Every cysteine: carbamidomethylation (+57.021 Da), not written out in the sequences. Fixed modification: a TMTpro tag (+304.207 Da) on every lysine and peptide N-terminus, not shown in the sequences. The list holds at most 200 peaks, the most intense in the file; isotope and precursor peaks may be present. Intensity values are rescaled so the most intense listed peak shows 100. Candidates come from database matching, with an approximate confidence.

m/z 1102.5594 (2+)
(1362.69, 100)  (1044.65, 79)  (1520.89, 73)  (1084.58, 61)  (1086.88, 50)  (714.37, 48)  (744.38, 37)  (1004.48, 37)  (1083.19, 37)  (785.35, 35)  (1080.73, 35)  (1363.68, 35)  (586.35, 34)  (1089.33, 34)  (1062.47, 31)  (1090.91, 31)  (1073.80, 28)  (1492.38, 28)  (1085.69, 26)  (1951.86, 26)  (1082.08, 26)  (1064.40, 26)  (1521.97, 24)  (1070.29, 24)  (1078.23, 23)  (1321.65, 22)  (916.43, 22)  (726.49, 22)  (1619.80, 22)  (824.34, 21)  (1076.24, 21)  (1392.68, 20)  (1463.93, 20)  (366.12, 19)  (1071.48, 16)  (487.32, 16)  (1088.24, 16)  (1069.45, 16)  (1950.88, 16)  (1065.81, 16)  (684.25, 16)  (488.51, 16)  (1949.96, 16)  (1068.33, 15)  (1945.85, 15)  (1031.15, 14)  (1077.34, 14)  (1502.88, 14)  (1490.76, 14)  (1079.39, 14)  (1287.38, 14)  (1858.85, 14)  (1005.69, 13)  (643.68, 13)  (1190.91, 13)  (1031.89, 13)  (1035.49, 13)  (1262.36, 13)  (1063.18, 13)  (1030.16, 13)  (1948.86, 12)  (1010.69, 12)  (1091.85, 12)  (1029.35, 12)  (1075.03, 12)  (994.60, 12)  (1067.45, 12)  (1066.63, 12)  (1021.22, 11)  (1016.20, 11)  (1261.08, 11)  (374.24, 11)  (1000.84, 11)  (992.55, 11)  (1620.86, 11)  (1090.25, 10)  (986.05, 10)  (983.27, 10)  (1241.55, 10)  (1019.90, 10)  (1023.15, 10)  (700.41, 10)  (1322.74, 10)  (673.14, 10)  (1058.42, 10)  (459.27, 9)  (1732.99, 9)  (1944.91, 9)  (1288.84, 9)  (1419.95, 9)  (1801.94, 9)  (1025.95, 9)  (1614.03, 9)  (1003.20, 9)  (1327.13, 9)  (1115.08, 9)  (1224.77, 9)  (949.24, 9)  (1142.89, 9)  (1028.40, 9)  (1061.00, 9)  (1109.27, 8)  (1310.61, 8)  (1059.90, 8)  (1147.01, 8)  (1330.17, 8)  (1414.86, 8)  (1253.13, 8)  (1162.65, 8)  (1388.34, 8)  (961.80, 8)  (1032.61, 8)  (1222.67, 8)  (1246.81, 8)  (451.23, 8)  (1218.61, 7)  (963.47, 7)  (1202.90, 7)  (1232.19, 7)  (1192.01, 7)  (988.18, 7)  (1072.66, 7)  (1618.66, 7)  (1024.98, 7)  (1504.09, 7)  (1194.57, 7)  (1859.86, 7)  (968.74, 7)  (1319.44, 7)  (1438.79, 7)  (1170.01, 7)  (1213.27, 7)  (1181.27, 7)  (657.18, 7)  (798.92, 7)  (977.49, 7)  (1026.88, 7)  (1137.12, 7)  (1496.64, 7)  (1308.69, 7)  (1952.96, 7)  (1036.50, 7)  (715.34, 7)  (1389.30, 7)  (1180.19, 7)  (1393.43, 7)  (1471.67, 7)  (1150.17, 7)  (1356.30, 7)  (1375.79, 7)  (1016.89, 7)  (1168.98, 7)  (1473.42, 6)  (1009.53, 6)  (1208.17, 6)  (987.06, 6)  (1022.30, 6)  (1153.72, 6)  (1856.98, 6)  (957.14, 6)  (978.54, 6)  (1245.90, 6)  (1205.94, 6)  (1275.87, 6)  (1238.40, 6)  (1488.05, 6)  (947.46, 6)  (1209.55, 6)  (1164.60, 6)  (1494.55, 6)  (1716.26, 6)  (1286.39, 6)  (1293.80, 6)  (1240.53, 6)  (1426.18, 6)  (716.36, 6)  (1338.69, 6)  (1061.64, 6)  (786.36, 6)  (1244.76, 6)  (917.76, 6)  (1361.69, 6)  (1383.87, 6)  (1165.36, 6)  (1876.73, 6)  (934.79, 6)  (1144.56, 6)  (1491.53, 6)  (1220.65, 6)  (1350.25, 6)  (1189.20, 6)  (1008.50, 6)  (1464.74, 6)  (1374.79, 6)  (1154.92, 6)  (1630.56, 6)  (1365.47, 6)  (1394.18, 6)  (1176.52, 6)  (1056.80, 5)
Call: S(ph)LVGTPYWMAPELISR
Confidence: 0.99
Molecular formula: C92[13C]7H156N21[15N]2O29PS
Theoretical neutral mass: 2203.1073 Da
Mass error: -1.4 ppm
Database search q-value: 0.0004
From protein: Serine/threonine-protein kinase PAK 4 (Pak4, Q8BTW9)
Residues: 476-491
Peak assignments:
487.32 → b(2)-98
586.35 → b(3)-98
684.25 → b(3)
714.37 → y(6)
715.34 → y(6) iso1
744.38 → b(5)-98
785.35 → y(7)
786.36 → y(7) iso1
824.34 → b(5)-18
916.43 → y(8)
1004.48 → b(7)-98
1084.58 → b(7)-18
1085.69 → b(7)-18 iso1
1321.65 → b(9)-98
1322.74 → b(9)-98 iso1
1362.69 → y(11)
1363.68 → y(11) iso1
1392.68 → b(10)-98
1490.76 → b(10)
1520.89 → y(13)
1521.97 → y(13) iso1
1619.80 → y(14)
1620.86 → y(14) iso1
1732.99 → y(15)

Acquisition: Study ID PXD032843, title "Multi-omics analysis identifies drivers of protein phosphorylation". Sample origin: Mus musculus. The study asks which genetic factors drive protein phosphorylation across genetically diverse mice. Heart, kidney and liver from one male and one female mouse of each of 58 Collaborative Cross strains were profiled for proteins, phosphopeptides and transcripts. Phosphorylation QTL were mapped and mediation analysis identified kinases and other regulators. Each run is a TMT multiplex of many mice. Sample details: strain: Collaborative Cross strains (mixed in multiplex); material: kidney; treatment: fasted 6 hours; extract: Fe-NTA phosphopeptide enrichment; multiplexed samples: male and female mice of 58 Collaborative Cross strains plus pooled reference. The enzyme used for digestion was trypsin. MS/MS fragmentation: CID. Fragment masses are of low resolution, good to about 0.5 m/z.